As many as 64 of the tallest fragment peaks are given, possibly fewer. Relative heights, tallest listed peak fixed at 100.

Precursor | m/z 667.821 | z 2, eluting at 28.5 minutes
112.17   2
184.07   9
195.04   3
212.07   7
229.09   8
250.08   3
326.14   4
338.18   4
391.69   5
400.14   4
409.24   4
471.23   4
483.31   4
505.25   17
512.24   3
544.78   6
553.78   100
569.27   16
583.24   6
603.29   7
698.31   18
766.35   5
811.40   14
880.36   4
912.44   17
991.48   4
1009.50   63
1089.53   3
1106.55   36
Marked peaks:
512.24,y4
569.27,y5
698.31,y6
811.40,y7
912.44,y8
1009.50,y9
505.25,y9^2
1106.55,y10
553.78,y10^2
229.09,b2
326.14,b3
991.48,y9-H2O
1089.53,y10-NH3
544.78,y10-H2O^2
212.07,b2-NH3
409.24,internal-PPTL
Sequence: NNPPTLEGSYSR - secure
Intensity explained: 85%
Bonds covered: 7 of 11
Taxon: Rattus norvegicus
Neutral mass: 1333.627 Da
Order not fixed by the main ion series: S9-R12

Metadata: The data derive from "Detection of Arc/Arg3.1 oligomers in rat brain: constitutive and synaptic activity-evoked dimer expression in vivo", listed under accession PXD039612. Derived from Rattus norvegicus. Proteolysis: trypsin. Instrument = Orbitrap Exploris 480; fragmentation = HCD.